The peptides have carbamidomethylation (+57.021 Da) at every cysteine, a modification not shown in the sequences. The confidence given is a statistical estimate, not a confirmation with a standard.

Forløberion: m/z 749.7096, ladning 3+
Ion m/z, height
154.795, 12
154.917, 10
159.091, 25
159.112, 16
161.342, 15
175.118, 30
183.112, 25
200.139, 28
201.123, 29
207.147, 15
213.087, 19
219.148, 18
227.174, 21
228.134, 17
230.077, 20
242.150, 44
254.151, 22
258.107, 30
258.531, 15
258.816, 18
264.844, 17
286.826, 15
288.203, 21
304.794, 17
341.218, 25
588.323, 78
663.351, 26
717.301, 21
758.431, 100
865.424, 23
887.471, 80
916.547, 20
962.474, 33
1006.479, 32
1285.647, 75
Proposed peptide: AADLSYNVQPDSVEGIWNLR
Probability correct: 90%
PTMs: none
Calculated mass: 2246.0968 Da
Bonds covered: 7 of 19
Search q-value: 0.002
Residues the ladder does not order: A1-D3, L4-Q9, P10-V13, G15-I16, W17-N18
Annotation: {"758.431": "y6", "887.471": "y7", "588.323": "y4", "1285.647": "y11", "175.118": "y1", "258.107": "b3", "201.123": "int. LS", "200.139": "int. VQ-CO", "183.112": "int. LS-H2O", "159.091": "immonium W", "288.203": "y2", "213.087": "int. PD", "228.134": "int. VQ"}

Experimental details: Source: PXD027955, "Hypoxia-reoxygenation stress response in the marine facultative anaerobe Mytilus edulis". The sample under study is from Mytilus edulis. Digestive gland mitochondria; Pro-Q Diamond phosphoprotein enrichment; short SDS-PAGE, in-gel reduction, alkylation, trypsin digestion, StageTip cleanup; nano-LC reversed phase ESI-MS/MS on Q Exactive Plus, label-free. Recorded for this sample: material: digestive gland mitochondria; extract: phosphoprotein enrichment; treatment: normoxic control. Digestion enzyme: trypsin.